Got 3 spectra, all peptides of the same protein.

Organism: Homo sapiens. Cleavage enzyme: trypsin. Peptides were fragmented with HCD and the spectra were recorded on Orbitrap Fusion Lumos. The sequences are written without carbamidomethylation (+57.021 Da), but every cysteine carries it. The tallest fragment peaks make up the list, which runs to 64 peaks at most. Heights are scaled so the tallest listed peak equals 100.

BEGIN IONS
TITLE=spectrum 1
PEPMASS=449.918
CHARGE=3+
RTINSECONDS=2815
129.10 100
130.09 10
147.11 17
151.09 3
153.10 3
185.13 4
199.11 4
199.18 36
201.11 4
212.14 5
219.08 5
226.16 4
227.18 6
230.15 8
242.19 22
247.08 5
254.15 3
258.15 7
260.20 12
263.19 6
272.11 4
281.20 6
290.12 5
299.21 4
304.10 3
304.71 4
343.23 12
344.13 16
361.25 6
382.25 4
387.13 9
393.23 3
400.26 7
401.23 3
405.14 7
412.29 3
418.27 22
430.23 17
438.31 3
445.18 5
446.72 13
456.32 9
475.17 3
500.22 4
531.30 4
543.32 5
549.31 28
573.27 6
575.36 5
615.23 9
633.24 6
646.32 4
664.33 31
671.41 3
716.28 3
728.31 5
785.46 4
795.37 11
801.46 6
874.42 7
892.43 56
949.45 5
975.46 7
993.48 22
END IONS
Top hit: IIKTPMDMGTIK
Match confidence: firm, 99%
Explained peaks:
mz,ion
129.10,y1-H2O
892.43,y8
199.18,a2
664.33,y6
549.31,y5
242.19,y2-H2O
993.48,y9
418.27,y4
147.11,y1
344.13,internal PMD
446.72,y8(2+)
343.23,y3-H2O
260.20,y2
795.37,y7
130.09,y1-NH3
456.32,b4
230.15,internal KT
400.26,y4-H2O
975.46,y9-H2O
405.14,internal DMGT
874.42,y8-H2O
361.25,y3
633.24,internal PMDMGT
227.18,b2
290.12,internal MGT
445.18,internal TPMD
247.08,internal MD
219.08,internal MD-CO
212.14,internal KT-H2O
199.11,internal TP
646.32,y6-H2O
531.30,y5-H2O
272.11,internal MGT-H2O
304.10,internal DMG
438.31,b4-H2O
475.17,internal PMDM

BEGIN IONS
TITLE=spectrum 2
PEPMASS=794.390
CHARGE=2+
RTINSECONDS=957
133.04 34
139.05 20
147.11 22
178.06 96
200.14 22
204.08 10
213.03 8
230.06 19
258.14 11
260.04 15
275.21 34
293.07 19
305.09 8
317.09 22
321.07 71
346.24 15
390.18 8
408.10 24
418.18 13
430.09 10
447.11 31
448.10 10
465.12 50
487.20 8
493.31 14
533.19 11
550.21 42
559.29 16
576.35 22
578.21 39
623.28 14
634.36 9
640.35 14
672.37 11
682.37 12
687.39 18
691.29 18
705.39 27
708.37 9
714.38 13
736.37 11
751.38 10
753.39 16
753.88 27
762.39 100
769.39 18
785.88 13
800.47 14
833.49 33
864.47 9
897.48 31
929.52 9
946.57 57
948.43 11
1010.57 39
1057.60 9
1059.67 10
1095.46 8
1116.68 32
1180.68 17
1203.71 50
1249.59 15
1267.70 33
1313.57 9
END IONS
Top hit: CCSGILKEM[+15.9949]FAKK
Match confidence: firm, 99%
Explained peaks:
mz,ion
762.39,precursor-CH4SO(2+)
321.07,b2
946.57,y8-CH4SO
1203.71,y11-CH4SO
465.12,b4
550.21,a5
578.21,b5
1010.57,y8
275.21,y2
133.04,a1
1267.70,y11
833.49,y7-CH4SO
1116.68,y10-CH4SO
447.11,b4-H2O
897.48,y7
705.39,y6-CH4SO
408.10,b3
147.11,y1
200.14,internal AK
576.35,y5-CH4SO
293.07,a2
769.39,y6
691.29,b6
1180.68,y10
346.24,y3
493.31,y4
640.35,y5
785.88,precursor-NH3(2+)
714.38,y12(2+)
418.18,internal CSGI
682.37,y12-CH4SO(2+)
258.14,internal KE
948.43,b8
751.38,y6-H2O
1313.57,b11
634.36,y11(2+)
305.09,internal CSG
1095.46,b9

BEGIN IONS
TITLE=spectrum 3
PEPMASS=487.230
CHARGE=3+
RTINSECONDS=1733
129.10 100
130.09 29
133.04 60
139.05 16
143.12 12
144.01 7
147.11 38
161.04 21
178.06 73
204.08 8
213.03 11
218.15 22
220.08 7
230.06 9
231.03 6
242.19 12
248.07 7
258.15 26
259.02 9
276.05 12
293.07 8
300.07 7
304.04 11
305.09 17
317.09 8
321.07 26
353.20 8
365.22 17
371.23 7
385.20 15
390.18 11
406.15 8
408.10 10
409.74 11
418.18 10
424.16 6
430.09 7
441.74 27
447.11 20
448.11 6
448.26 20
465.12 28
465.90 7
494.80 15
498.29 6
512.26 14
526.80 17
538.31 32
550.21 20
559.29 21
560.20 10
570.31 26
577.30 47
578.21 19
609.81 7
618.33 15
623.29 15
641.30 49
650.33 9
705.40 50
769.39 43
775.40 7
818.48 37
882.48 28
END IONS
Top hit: CCSGILKEM[+15.9949]FAK
Match confidence: firm, 99%
Explained peaks:
mz,ion
129.10,y1-H2O
133.04,a1
705.40,y6-CH4SO
641.30,y5
577.30,y5-CH4SO
769.39,y6
147.11,y1
818.48,y7-CH4SO
538.31,y10-CH4SO(2+)
130.09,y1-NH3
465.12,b4
882.48,y7
441.74,y7(2+)
258.15,internal KE
321.07,b2
570.31,y10(2+)
218.15,y2
550.21,a5
448.26,y4-CH4SO
447.11,b4-H2O
578.21,b5
305.09,internal CSG
526.80,y9(2+)
365.22,y3
623.29,y5-H2O
618.33,y11-CH4SO(2+)
494.80,y9-CH4SO(2+)
385.20,y6(2+)
512.26,y4
242.19,internal LK
409.74,y7-CH4SO(2+)
560.20,b5-H2O
418.18,internal CSGI
408.10,b3
230.06,internal CS-H2O
650.33,y11(2+)
353.20,y6-CH4SO(2+)
406.15,internal EM[+15.9949]F-H2O
293.07,a2
371.23,internal LKE
220.08,internal CS-CO
465.90,precursor-CH4SO(3+)
248.07,internal CS
498.29,y8(2+)
424.16,internal EM[+15.9949]F

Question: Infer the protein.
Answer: Bromodomain-containing protein 4 (BRD4, O60885).

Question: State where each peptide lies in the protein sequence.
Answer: IIKTPMDMGTIK (100-111), CCSGILKEMFAK (356-367), CCSGILKEMFAKK (356-368).

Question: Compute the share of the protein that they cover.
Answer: 25 of 1362 residues covered (2%).